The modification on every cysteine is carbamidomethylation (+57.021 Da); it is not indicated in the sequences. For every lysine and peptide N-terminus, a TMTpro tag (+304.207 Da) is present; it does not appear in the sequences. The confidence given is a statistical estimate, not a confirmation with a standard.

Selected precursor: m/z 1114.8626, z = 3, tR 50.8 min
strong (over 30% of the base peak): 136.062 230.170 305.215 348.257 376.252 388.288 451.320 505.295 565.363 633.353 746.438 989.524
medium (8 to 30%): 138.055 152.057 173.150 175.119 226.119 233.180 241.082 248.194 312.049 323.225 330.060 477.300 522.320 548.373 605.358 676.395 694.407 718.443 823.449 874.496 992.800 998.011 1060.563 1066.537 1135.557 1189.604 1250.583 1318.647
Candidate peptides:
  AEQLQDAEEEKDDS[+79.9663]NEEENK (firm, 99%)
Modified residues: phosphorylation on S14 | Elemental formula: C116[13C]21H220N29[15N]6O58P | Theoretical neutral mass: 3341.5606 Da | Share of listed intensity explained: 69% | From protein: Thioredoxin-related transmembrane protein 4 (Tmx4, Q8C0L0) | Order not shown by the fragments: E10-D12, D13-S14, N15-E16
Peak labels: tag ion (305.215) | a1 (348.257) | b1 (376.252) | y1 (451.320) | a2 (477.300) | b2 (505.295) | y2 (565.363) | a3 (605.358) | b3 (633.353) | y3-H2O (676.395) | y3 (694.407) | a4 (718.443) | b4 (746.438) | y4 (823.449) | b5 (874.496) | b6 (989.524) | b12++ (998.011) | b7 (1060.563) | y6 (1066.537) | y7-H3PO4 (1135.557) | b8 (1189.604) | y8-H3PO4 (1250.583) | b9 (1318.647)

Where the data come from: The sample derives from Mus musculus. Sample conditions: run type: fraction series; material: leukemia cells from xenograft; health: CRLF2-rearranged Ph-like B-cell acute lymphoblastic leukemia; treatment: ruxolitinib in vivo; extract: TiO2 phosphopeptide enrichment; mixed channels: ruxolitinib 0, 3, 7, 28, 56 days in two xenograft models; fraction: 6. Enzymatic digestion was performed using trypsin. Fragmentation: HCD; instrument: Q Exactive HF.